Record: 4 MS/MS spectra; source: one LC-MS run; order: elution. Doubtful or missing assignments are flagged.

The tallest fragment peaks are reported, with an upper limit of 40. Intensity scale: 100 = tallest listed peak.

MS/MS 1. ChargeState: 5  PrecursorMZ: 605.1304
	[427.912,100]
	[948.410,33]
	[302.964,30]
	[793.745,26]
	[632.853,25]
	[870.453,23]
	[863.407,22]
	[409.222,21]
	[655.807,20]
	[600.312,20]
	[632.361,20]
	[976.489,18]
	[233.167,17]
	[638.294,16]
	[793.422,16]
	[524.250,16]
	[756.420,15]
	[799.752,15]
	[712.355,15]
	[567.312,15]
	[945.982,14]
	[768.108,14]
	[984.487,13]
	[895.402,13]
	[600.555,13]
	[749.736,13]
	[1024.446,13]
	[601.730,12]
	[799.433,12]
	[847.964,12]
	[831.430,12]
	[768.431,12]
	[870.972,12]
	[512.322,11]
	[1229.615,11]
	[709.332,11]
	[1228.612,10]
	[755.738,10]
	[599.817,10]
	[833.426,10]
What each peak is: nothing assigned
Top hit: unknown

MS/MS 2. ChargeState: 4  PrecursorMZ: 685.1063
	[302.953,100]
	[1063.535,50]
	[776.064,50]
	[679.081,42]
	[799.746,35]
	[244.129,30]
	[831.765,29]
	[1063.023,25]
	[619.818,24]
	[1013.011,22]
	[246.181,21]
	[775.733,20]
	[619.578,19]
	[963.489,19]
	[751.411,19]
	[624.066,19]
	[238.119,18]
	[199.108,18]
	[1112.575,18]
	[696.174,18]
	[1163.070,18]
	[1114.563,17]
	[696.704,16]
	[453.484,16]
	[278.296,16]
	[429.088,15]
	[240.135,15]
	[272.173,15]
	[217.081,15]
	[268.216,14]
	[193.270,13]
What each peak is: 246.181 -> y(2) +VK, 751.411 -> y(6), 1063.023 -> y(17)++, 1112.575 -> y(18)++ +V, 1163.070 -> y(19)++ +T, 775.733 -> y(19)+++, 831.765 -> y(21)+++ +PA, 244.129 -> b(3) +VGS, 963.489 -> y(8)-NH3, 776.064 -> y(19)+++ isotope
Top hit: VGSPATVTFQQNKNFHQTFATWVK via the M+1 peak (favoured, 80%)

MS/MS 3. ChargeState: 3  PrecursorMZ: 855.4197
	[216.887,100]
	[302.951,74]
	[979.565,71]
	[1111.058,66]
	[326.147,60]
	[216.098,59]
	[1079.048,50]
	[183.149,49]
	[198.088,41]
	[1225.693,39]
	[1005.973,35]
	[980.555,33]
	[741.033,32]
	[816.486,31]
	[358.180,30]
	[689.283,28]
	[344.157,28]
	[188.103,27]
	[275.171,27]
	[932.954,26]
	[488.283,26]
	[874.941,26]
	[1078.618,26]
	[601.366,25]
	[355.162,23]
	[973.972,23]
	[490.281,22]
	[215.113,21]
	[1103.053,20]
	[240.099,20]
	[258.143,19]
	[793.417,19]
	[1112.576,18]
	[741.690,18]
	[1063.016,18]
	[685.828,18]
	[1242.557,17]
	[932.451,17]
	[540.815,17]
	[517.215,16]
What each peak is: 275.171 -> y(2) +QK, 488.283 -> y(4) +NV, 601.366 -> y(5) +L, 816.486 -> y(7) +SK, 979.565 -> y(8) +Y, 490.281 -> y(8)++, 1078.618 -> y(9) +V, 1225.693 -> y(10) +F, 874.941 -> y(15)++, 216.098 -> b(2) +NT, 344.157 -> b(3) +Q, 258.143 -> y(2)-NH3, 198.088 -> b(2)-H2O, 326.147 -> b(3)-H2O, 188.103 -> a(2), 358.180 -> int PIM(+15.99)
Top hit: NTQPIM(+15.99)NTN(+0.98)GSYFVYSKLNVQK via the M+1 peak (probable, 85%)
Modifications: oxidation on M6 and deamidation on N9

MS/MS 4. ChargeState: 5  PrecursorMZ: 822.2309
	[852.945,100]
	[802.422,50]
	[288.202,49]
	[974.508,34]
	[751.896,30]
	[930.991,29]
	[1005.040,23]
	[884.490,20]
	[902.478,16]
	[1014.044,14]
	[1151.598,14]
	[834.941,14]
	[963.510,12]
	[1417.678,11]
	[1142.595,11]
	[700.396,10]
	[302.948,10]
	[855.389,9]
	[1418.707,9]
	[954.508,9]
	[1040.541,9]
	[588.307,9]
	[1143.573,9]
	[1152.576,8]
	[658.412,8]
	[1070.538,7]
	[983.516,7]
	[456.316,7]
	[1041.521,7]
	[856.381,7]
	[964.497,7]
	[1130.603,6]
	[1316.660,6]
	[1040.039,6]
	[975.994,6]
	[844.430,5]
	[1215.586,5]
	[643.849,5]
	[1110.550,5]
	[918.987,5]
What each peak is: 288.202 -> y(2) +LR, 588.307 -> y(5) +NAD, 751.896 -> y(13)++, 802.422 -> y(14)++ +T, 852.945 -> y(15)++ +T, 902.478 -> y(16)++ +V, 930.991 -> y(17)++ +G, 974.508 -> y(18)++ +S, 1040.039 -> y(19)++ +M, 456.316 -> b(4), 658.412 -> b(6) +TT, 834.941 -> b(15)++, 884.490 -> b(16)++ +V, 963.510 -> b(18)++ +SA, 1014.044 -> b(19)++ +T, 1151.598 -> b(22)++ +MSG, 844.430 -> y(15)-NH3++, 643.849 -> b(12)-H2O++, 918.987 -> b(17)-H2O++, 954.508 -> b(18)-H2O++, 1005.040 -> b(19)-H2O++, 1070.538 -> b(20)-H2O++, 1142.595 -> b(22)-H2O++, 1040.541 -> y(19)++ isotope
Top hit: TLKLTTPTYGDLNHLVSATMSGVTTSLRFP(+15.99)GQLNADLR via the M+2 peak (probable, 90%)
Modifications: oxidation on P30

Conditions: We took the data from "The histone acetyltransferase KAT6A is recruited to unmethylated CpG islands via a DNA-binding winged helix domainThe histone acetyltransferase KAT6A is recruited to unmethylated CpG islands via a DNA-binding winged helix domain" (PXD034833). The sample was sourced from Homo sapiens. Affinity purification–mass spectrometry to identify interaction partners of the histone acetyltransferase KAT6A. FLAG-HA-tagged wild-type KAT6A, a winged helix WH1 KQ-AA DNA-binding mutant and a FLAG-HA-GFP control were stably expressed in HEK293 cells and immunoprecipitated, in biological triplicates. Sample details: strain: HEK293; material: cells; extract: FLAG immunoprecipitation. Digestion: trypsin. MS/MS on Q Exactive HF, fragmentation by HCD.